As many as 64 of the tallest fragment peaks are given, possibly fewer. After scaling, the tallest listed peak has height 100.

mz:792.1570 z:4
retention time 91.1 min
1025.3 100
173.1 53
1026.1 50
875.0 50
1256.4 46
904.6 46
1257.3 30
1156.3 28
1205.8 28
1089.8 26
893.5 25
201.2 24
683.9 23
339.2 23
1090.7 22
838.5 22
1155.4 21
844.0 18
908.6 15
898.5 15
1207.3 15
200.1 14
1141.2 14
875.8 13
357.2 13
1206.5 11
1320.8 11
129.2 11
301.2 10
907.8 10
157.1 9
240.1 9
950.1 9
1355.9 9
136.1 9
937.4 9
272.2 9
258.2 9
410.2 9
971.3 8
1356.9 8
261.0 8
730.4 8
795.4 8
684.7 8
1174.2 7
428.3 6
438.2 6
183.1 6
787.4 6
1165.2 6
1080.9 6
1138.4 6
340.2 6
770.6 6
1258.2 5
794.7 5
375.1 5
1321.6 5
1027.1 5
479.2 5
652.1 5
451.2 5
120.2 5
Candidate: VGVTVAQTTMEPHLLESCVRDVLNETAPR
Certainty: 0.90
Formula: C134H225N39O45S2; Calculated mass: 3164.5958 Da; Share of listed intensity explained: 36%; Backbone bonds with an ion: 12 of 28; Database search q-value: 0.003; Neutral mass: 3164.599 Da
Assigned peaks:
ion	m/z
a2	129.2
b2	157.1
y2	272.2
b4-H2O	339.2
b4	357.2
a5	428.3
b5-H2O	438.2
y18^3+	683.9
y13^2+	730.4
y20^3+	770.6
y14^2+	795.4
y16^2+	907.8
y25^3+	937.4
y18^2+	1025.3
y19^2+	1089.8
y20^2+	1155.4
y21^2+	1205.8
y22^2+	1256.4
y24^2+	1355.9

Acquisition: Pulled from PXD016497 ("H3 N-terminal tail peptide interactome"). Biological source: Xenopus laevis. Sample conditions: material: egg extract; extract: biotinylated H3.3 N-terminal tail peptide pull-down, streptavidin beads. Proteolysis: trypsin. The measurements used Orbitrap Fusion as the mass spectrometer and HCD for fragmentation. The fragment scans are low resolution (about ±0.5 m/z).